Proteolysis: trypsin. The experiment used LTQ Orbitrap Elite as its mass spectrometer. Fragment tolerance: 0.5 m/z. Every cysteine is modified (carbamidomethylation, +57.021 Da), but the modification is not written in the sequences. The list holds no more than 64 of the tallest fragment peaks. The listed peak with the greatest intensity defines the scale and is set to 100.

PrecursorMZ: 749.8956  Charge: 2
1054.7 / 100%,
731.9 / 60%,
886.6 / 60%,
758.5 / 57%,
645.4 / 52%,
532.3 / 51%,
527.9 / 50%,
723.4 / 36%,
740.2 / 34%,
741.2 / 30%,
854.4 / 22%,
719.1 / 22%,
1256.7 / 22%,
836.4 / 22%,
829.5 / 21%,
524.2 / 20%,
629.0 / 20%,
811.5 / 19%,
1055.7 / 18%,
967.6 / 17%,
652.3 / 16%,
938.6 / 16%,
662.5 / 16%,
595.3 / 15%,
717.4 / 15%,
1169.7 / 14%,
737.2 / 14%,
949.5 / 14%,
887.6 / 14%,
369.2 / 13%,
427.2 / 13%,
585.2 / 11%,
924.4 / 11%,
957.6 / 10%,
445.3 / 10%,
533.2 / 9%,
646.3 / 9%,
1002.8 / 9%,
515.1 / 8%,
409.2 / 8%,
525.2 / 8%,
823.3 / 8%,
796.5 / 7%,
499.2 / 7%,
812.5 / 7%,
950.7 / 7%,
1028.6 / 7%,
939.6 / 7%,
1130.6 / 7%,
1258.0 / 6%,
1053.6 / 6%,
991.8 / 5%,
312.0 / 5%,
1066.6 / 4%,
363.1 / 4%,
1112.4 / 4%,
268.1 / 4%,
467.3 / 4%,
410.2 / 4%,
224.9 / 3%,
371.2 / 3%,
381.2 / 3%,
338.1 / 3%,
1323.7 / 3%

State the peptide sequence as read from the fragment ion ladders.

The precursor has m/z 749.8956 and charge 2+, which gives a neutral mass of 1497.777 Da.

The y-ion series, read from the C-terminus, with a start of 19.018 (water plus a proton):
y 268.1: +249.1 = a stretch of undetermined residues
y 369.2: +101.1 = T
y 532.3: +163.1 = Y
y 645.4: +113.1 = L/I
y 758.5: +113.1 = L/I
y 829.5: +71.0 = A
y 886.6: +57.1 = G
y 957.6: +71.0 = A
y 1054.7: +97.1 = P
y 1169.7: +115.0 = D
y 1256.7: +87.0 = S
From the final y ion to the whole peptide (MH+): 242.1 = a mass that would fit E + L/I, or K/Q + N

Take a proton (1.007) as the start and read the b series from the N-terminus:
b 445.3: +444.3 = a stretch of undetermined residues
b 854.4: +409.1 = a stretch of undetermined residues
b 967.6: +113.2 = L/I
b 1130.6: +163.0 = Y
Last b ion to MH+ minus water: 350.2 = a stretch of undetermined residues

Reading, N- to C-terminus: {242.1}SDPAGALLYT{249.1} (unresolved stretches are given as masses). L stands for leucine or isoleucine, which have the same mass.

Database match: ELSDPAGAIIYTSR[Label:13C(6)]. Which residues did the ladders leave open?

EL weighs 242.127, for the gap of 242.1.
SR[Label:13C(6)] weighs 249.153, for the gap of 249.1.
The peptide's calculated mass is 1497.777 Da.

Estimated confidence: 99%
Peak identities: y_10 at 1054.7, y_8 at 886.6, y_6 at 758.5, y_5 at 645.4, y_4 at 532.3, y_10++ at 527.9, b_8-H2O at 723.4, b_9 at 854.4, y_12 at 1256.7, b_9-H2O at 836.4, y_7 at 829.5, b_5-H2O at 524.2, y_12++ at 629.0, y_7-H2O at 811.5, y_10 iso1 at 1055.7, b_10 at 967.6, b_7-H2O at 652.3, b_6-H2O at 595.3, y_11 at 1169.7, b_10-H2O at 949.5, y_8 iso1 at 887.6, y_3 at 369.2, b_4-H2O at 427.2, y_9 at 957.6, b_4 at 445.3, y_4 iso1 at 533.2, y_5 iso1 at 646.3, b_10-H2O iso1 at 950.7, b_11 at 1130.6, y_2 at 268.1